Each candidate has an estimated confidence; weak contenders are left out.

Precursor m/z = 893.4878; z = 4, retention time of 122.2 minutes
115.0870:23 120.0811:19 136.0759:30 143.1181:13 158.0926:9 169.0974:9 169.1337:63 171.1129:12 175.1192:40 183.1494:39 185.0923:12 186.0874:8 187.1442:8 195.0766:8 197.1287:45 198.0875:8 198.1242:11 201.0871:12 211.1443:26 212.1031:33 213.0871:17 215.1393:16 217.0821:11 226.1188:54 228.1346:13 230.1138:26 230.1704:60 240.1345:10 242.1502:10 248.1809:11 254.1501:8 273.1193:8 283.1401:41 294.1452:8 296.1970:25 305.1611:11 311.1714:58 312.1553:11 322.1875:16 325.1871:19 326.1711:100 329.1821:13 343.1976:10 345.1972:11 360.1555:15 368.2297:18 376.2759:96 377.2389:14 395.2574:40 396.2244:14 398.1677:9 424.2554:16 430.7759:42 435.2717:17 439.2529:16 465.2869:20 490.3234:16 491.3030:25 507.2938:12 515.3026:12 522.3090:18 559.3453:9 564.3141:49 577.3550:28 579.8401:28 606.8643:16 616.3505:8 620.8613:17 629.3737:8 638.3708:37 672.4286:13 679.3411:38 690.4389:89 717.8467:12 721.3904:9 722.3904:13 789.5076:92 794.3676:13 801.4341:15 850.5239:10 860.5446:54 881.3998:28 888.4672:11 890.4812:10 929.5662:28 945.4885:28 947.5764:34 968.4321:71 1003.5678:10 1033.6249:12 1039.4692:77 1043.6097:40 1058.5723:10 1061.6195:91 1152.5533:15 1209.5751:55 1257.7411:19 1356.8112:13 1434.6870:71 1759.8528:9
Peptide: (tmt)-FLSLVASNPVVQTLLPLDPQGLASSDDEIFR 99%
Calculated monoisotopic mass: 3569.9184 Da; Backbone bonds with an ion: 23 of 30; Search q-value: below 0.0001; Neutral mass: 3569.922 Da; Stretches of unproven order: P9-V10, Q12-L15, P16-D18, P19-Q20
Peak assignments:
175.1192	y1
322.1875	y2
435.2717	y3
564.3141	y4
679.3411	y5
794.3676	y6
881.3998	y7
968.4321	y8
1039.4692	y9
1152.5533	y10
1209.5751	y11
1434.6870	y13
717.8467	y13^2
1759.8528	y16
377.2389	b1
490.3234	b2
577.3550	b3
690.4389	b4
789.5076	b5
860.5446	b6
947.5764	b7
1061.6195	b8
1257.7411	b10
1356.8112	b11
158.0926	y1-NH3
305.1611	y2-NH3
559.3453	b3-H2O
672.4286	b4-H2O
929.5662	b7-H2O
1043.6097	b8-H2O
1033.6249	a8
143.1181	int(VA-CO)
169.1337	int(PV-CO)
171.1129	int(VA)
183.1494	int(LP-CO)
185.0923	int(DP-CO)
186.0874	int(QG)
187.1442	int(TL-CO)
197.1287	int(PV)
198.1242	int(PQ-CO)
211.1443	int(LP)
212.1031	int(NP)
213.0871	int(DP)
215.1393	int(TL)
226.1188	int(PQ)
228.1346	int(VQ)
230.1138	int(QT)
242.1502	int(GLA)
273.1193	int(ASN)
283.1401	int(PQG)
296.1970	int(PVV)
311.1714	int(NPV)
325.1871	int(QTL-H2O)
326.1711	int(PLD)
329.1821	int(VQT)
343.1976	int(QTL)
396.2244	int(PQGL)
398.1677	int(DPQG)
424.2554	int(PVVQ)
439.2529	int(LPLD)
120.0811	F immonium
230.1704	whole tag

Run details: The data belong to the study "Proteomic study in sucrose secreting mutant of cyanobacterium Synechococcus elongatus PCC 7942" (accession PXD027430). Organism of origin: Synechococcus elongatus PCC 7942 = FACHB-805. Sample details: strain: PCC 7942. Proteins were cut into peptides with trypsin. Instrument = Q Exactive HF.